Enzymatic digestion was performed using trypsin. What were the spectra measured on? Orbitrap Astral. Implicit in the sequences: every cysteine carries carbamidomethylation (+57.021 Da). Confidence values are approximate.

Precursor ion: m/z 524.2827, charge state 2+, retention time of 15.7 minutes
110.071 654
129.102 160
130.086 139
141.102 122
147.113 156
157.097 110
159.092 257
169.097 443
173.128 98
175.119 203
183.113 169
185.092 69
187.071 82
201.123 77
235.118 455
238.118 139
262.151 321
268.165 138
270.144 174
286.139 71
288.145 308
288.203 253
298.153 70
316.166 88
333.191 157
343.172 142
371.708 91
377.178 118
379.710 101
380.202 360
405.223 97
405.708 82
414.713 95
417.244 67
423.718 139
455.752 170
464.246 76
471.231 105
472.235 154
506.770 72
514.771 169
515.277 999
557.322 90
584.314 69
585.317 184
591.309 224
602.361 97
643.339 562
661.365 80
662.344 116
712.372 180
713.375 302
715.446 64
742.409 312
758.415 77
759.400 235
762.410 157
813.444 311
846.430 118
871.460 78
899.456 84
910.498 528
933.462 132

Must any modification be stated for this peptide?
No, none.

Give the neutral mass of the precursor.
From (m/z − 1.00728) × 2 we get 1046.551 Da.

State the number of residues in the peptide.
9 amino acid residues.

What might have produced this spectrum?
HPAVPEELR
How sure: near certain, 99%

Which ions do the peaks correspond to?
ion	m/z
y1	175.119
y2	288.203
y3	417.244
y5	643.339
y6	742.409
y6(2+)	371.708
y7	813.444
y8	910.498
y8(2+)	455.752
b2	235.118
b4	405.223
b6(2+)	316.166
b3-H2O	288.145
parent-H2O(2+)	515.277
internal-PA-CO	141.102
internal-PA	169.097
internal-PAV	268.165
imm. H	110.071

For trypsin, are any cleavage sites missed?
No, none.

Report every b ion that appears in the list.
b2, b4 and b6.